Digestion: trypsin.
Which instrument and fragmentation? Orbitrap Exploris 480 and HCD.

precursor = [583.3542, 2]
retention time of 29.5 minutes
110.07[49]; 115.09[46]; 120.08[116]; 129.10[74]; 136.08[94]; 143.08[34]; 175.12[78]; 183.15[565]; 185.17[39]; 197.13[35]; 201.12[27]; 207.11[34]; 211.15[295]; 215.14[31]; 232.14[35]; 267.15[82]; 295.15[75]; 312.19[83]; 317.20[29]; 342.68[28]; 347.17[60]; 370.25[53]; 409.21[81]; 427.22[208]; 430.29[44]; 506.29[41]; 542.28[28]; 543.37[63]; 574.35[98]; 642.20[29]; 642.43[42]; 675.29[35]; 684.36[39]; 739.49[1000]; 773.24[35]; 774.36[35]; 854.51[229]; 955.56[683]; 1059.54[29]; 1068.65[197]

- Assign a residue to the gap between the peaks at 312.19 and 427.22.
  Measured gap 115.03 versus residue mass 115.03: a match to aspartate (D).

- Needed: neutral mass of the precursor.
  1164.694 Da; that is (m/z − 1.00728) times 2.

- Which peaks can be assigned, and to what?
  175.12 → y1
317.20 → y3
543.37 → y5
642.43 → y6
739.49 → y7
370.25 → y7++
854.51 → y8
955.56 → y9
1068.65 → y10
211.15 → b2
312.19 → b3
427.22 → b4
409.21 → b4-H2O
183.15 → a2
574.35 → prec-H2O++
115.09 → int(AA-CO)
143.08 → int(AA)
197.13 → int(PV)
215.14 → int(LT)

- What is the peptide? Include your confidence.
  1. PLTDPVLLAAR (prob. 99%)

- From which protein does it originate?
  ATP-dependent 6-phosphofructokinase (pfkA, A0A8S0WH36), residues 341 to 351.